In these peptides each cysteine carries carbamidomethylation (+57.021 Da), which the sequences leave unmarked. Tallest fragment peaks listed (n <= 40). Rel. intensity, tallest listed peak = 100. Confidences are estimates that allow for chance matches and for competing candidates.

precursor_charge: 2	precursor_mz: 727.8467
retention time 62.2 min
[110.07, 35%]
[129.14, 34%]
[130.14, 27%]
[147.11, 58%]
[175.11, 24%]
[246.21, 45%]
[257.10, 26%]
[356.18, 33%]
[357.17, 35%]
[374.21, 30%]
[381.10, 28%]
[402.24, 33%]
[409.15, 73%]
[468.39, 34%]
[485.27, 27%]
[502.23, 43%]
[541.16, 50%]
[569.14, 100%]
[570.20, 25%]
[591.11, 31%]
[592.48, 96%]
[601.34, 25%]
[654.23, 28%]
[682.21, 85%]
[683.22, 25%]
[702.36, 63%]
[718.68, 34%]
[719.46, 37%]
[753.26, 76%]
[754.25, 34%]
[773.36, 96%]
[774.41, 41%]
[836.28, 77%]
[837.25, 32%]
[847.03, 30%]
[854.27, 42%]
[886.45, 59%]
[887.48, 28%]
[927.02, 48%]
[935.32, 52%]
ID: [-17.0265]-QCHCLATVQQVK, 0.99
Molecular formula: C60H99N19O19S2 | Monoisotopic mass: 1453.6806 Da | Mass error: -1.2 ppm | Matched intensity: 82% | Backbone bonds with an ion: 10 of 11 | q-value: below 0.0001 | From protein: SPOC domain-containing protein 1 (Spocd1, B1ASB6) | Order not shown by the fragments: Q1-C2
Matched peaks: 147.11 y_1, 246.21 y_2, 374.21 y_3, 502.23 y_4, 601.34 y_5, 702.36 y_6, 773.36 y_7, 886.45 y_8, 592.48 y_10++, 409.15 b_3, 569.14 b_4, 682.21 b_5, 753.26 b_6, 854.27 b_7, 129.14 y_1-H2O, 356.18 y_3-H2O, 485.27 y_4-NH3, 836.28 b_7-H2O, 935.32 b_8-H2O, 381.10 a_3, 654.23 a_5, 541.16 a_4 or b_9++, 718.68 parent-H2O++, 110.07 Imm-H, 570.20 b_4 13C, 683.22 b_5 13C, 754.25 b_6 13C, 774.41 y_7 13C, 837.25 b_7-H2O 13C, 887.48 y_8 13C

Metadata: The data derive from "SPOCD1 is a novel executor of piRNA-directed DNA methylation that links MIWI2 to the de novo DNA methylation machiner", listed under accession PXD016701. The sample analysed here came from Mus musculus. The sample: material: foetal testis; time: embryonic day 16.5; genotype: Spocd1 HA-tagged (Spocd1HA/+); treatment: benzonase; extract: anti-HA immunoprecipitation. Proteins were subjected to digestion with trypsin. Mass spectrometer Orbitrap Fusion Lumos, fragmentation HCD. Fragments were measured at unit resolution, so match them within 0.5 m/z.